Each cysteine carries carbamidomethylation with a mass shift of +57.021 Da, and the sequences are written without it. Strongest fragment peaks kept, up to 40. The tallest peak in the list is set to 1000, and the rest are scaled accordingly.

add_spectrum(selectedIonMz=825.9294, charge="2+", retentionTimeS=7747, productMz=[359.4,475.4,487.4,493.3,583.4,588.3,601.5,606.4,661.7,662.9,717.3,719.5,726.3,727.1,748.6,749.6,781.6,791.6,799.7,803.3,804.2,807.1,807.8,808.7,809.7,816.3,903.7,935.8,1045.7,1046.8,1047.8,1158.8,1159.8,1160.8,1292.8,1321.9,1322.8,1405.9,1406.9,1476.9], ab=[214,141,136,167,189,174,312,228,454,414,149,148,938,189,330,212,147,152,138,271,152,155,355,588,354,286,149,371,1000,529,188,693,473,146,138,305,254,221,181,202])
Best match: SLEYLD[-18.0106]LSFNQIAR
Assignment confidence: 0.65
Other candidates: SLEYLDLS[-18.0106]FNQIAR (0.20)
The site of the modification is ambiguous.
Protein: Lumican (LUM, P51884)
Peak labels for the leading candidate:
y9: 1045.7
y12++: 726.3
y10: 1158.8
y9 isotope: 1046.8
y10 isotope: 1159.8
y11++: 661.7
y6: 748.6
y5: 601.5
y11: 1321.9
y11 isotope: 1322.8
b5: 606.4
b12: 1405.9
y3: 359.4
b13: 1476.9
y5-H2O: 583.4
b12 isotope: 1406.9
b5-H2O: 588.3
b4: 493.3
y12-H2O++: 717.3
b8: 903.7
b4-H2O: 475.4
b11: 1292.8
y4: 487.4

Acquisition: The sample comes from Homo sapiens. Sample conditions: material: carotid atherosclerotic plaque tissue; clinical group: carotid atherosclerosis; method: SDS-PAGE in-gel tryptic digest, label-free LC-MS/MS; fraction: gel band 9. Proteins were subjected to digestion with trypsin. Which fragmentation method? CID. The fragment scans are low resolution (about ±0.5 m/z).